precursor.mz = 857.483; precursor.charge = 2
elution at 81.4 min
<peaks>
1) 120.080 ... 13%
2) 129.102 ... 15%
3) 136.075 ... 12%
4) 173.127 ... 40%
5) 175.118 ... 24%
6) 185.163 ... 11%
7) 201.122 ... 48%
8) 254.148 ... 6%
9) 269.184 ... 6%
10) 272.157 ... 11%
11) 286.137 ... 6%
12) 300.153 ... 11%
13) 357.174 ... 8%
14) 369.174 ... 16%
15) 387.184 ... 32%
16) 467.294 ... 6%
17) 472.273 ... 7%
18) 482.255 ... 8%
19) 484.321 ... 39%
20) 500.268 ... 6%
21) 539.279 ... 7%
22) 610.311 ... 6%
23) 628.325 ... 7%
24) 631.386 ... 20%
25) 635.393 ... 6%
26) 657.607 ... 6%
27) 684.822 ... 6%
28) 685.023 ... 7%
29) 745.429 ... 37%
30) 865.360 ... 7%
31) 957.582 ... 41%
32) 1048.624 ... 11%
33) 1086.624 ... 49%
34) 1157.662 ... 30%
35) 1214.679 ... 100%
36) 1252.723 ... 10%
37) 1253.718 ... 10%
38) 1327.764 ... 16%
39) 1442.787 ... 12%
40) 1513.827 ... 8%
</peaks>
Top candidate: SLADLGAEVINFPVIR
ID confidence: 99%
Lower-ranked matches: -
Matched intensity: 85%
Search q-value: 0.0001
Precursor neutral mass: 1712.951 Da
Order taken from the database: S1-L2, V9-I10, P13-I15
Explained peaks:
120.080	Imm-F
173.127	a2+
175.118	y1+
201.122	b2+
254.148	b3-H2O+
272.157	b3+
286.137	internal-DLG
300.153	internal-LAD
357.174	internal-ADLG
369.174	b4-H2O+
387.184	b4+
467.294	y4-NH3+
472.273	a5+
482.255	b5-H2O+
484.321	y4+
500.268	b5+
539.279	b6-H2O+
610.311	b7-H2O+
628.325	b7+
631.386	y5+
745.429	y6+
957.582	y8+
1086.624	y9+
1157.662	y10+
1214.679	y11+
1327.764	y12+
1442.787	y13+
1513.827	y14+

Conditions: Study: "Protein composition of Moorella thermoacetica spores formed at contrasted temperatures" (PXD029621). In terms of species, the sample is from Moorella thermoacetica ATCC 39073. Conditions of this sample: strain: ATCC 39073; material: spores; treatment: sporulation at 55 °C; medium: meat liver agar; extract: total spore protein extract. Digestion enzyme: trypsin. The mass spectrometer used was Exactive Plus, with HCD as the fragmentation method.